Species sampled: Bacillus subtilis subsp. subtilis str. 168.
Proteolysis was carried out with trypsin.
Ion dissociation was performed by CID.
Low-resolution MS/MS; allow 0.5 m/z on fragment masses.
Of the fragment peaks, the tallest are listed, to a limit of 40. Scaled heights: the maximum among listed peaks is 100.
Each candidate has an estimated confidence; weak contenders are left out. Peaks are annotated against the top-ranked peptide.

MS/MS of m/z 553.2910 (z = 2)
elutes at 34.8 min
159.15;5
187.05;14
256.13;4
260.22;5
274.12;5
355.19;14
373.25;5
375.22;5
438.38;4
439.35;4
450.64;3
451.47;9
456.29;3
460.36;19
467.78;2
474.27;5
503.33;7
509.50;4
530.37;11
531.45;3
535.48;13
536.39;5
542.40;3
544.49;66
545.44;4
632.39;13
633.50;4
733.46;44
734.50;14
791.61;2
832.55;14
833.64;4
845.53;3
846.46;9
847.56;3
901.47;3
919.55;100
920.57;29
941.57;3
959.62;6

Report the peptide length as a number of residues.
The peptide has 10 residues.

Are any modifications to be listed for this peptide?
None to report.

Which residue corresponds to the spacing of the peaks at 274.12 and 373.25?
Delta = 99.13; match: valine (V) (residue mass 99.07).

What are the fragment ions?
ion	m/z
y2 +IK	260.22
y3 +D	375.22
y4 +Q	503.33
y5 +E	632.39
y6 +T	733.46
y7 +V	832.55
y8 +S	919.55
y8^2+	460.36
b2 +SV	187.05
b3 +S	274.12
b4 +V	373.25
b5 +T	474.27
b8 +EQD	846.46
b9 +I	959.62
y8-H2O	901.47
y8-H2O^2+	451.47
b3-H2O	256.13
b4-H2O	355.19
b5-H2O	456.29
b9-H2O	941.57
a2	159.15
prec-H2O^2+	544.49
y5 iso1	633.50
y6 iso1	734.50
y7 iso1	833.64
b8 iso1	847.56
y8 iso1	920.57

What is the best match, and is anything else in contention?
SVSVTEQDIK
P(correct): 0.99
Lower-ranked matches: none

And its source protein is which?
PTS system fructose-specific EIIB component (levE, P26380), residues 120 to 129.

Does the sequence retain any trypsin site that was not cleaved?
None were missed.